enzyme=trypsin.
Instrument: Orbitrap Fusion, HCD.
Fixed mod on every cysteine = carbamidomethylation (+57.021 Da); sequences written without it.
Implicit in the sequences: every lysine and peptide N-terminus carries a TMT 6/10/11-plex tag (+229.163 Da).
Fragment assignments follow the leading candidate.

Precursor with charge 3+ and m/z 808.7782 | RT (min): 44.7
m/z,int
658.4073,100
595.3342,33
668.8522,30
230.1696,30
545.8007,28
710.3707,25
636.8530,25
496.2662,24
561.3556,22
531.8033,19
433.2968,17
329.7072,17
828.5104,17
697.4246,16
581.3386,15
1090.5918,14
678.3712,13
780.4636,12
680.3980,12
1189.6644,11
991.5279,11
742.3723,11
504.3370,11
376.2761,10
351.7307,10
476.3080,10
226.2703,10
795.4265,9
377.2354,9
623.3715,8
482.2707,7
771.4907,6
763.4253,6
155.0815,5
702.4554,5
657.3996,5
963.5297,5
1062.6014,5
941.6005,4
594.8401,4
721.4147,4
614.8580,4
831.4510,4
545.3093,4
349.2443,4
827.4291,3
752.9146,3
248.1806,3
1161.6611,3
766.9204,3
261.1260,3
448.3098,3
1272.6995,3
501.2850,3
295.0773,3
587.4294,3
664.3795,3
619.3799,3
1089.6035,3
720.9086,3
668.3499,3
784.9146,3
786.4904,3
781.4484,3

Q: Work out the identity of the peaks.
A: 376.28 is y1 +K, 433.30 is y2 +G, 504.34 is y3 +A, 561.36 is y4 +G, 658.41 is y5 +P, 329.71 is y5^2, 771.49 is y6 +L, 828.51 is y7 +G, 941.60 is y8 +I, 587.43 is b1 +K, 702.46 is b2 +D, 351.73 is b2^2, 991.53 is b4 +CE, 496.27 is b4^2, 1090.59 is b5 +V, 545.80 is b5^2, 1189.66 is b6 +V, 595.33 is b6^2, 668.85 is b7^2 +M(ox), 742.37 is b8^2 +M(ox), 827.43 is b10^2 +IG, 1272.70 is b7-64, 963.53 is a4, 1062.60 is a5, 155.08 is int(PG), 261.13 is int(M(ox)I), 295.08 is int(M(ox)M(ox)), 230.17 is cleaved tag

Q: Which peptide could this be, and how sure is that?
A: KDCEVVM(ox)M(ox)IGLPGAGK
How sure: 99%

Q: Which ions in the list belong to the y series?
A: y1, y2, y3, y4, y5, y6, y7 and y8.

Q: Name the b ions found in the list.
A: b1, b2, b4, b5, b6, b7, b8 and b10.